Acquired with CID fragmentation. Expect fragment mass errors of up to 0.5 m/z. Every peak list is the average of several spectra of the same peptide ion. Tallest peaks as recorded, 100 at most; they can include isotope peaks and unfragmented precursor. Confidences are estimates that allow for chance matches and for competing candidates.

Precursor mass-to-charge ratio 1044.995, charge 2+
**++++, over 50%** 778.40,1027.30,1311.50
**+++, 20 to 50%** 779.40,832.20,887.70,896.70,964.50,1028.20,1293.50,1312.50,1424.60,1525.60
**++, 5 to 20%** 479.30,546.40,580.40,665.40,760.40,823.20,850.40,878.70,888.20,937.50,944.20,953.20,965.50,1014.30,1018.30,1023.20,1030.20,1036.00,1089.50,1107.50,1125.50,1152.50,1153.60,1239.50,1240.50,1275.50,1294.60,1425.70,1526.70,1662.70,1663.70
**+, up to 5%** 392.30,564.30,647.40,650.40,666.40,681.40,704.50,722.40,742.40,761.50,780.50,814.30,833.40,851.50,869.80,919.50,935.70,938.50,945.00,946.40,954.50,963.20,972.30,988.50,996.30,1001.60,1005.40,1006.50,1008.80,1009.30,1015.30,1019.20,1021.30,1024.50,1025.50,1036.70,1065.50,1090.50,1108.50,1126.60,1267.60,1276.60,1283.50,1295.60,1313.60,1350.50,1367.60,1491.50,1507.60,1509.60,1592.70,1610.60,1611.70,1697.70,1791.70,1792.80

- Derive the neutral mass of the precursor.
  Neutral mass: 2087.975 Da; formula: (m/z − 1.00728) × 2.

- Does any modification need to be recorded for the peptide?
  Nope.

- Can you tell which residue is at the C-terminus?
  Lysine [K].

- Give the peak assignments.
  y4 392.30
y5 479.30
b5 564.30
b6 665.40
b6 M+1 666.40
y7 681.40
b7 722.40
y8-H2O 760.40
y8-H2O M+1 761.50
y8 778.40
y8 M+1 779.40
b8-H2O or y16^2 832.20
b8 850.40
b8 M+1 851.50
y17^2 896.70
b9-H2O 919.50
b9 937.50
b9 M+1 938.50
y9-H2O 946.40
y18^2 953.20
y9 964.50
y9 M+1 965.50
b10-H2O 1006.50
b10 1024.50
b10 M+1 1025.50
precursor-H2O^2 1036.00
y10 1065.50
b11-H2O 1107.50
b11 1125.50
b11 M+1 1126.60
y11 1152.50
y11 M+1 1153.60
y12 1239.50
y12 M+1 1240.50
b12-H2O 1293.50
b12-H2O M+1 1294.60
b12 1311.50
b12 M+1 1312.50
y13-NH3 1350.50
y13 1367.60
y14 1424.60
y14 M+1 1425.70
y15-H2O 1507.60
b14 1509.60
y15 1525.60
y15 M+1 1526.70
b15-H2O 1592.70
b15 1610.60
b15 M+1 1611.70
y16 1662.70
y16 M+1 1663.70
b16 1697.70
y17 1791.70
y17 M+1 1792.80

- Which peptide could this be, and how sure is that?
  SPIEHTGQSSTWPTTSGSTK
Match confidence: 99%
Competing matches: none close

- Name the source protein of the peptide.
  Plasma protease C1 inhibitor (Serping1, Q6P734), residues 53 to 72.